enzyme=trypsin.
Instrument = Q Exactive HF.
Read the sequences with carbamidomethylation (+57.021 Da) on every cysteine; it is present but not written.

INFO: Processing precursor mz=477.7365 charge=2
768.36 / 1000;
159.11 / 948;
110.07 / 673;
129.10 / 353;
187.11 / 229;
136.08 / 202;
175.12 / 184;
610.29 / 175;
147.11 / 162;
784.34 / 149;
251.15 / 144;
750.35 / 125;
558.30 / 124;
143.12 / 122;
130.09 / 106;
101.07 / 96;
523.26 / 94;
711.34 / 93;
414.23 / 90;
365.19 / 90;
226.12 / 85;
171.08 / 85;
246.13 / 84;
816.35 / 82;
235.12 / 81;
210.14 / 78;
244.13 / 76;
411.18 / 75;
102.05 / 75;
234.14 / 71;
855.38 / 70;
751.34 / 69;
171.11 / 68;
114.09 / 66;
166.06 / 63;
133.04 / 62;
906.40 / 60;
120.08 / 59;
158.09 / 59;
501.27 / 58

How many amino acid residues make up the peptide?
Length: 9 residues.

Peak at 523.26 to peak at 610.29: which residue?
The residue mass of serine (S) is 87.03, which matches the gap of 87.03.

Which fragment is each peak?
175.12  y1
523.26  y4
610.29  y5
711.34  y6
768.36  y7
187.11  b2
244.13  b3
158.09  y1-NH3
750.35  y7-H2O
751.34  y7-NH3
226.12  b3-H2O
159.11  a2
101.07  Imm-Q
136.08  Imm-Y

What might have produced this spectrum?
SVGTSYQGR (99%)

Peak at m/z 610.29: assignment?
Ion: y5. m/z: 610.29. Corresponds to the last 5 residues (SYQGR), charge 1+.

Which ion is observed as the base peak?
The signal at m/z 768.36 is annotated y7: the last 7 residues (GTSYQGR), charge 1+.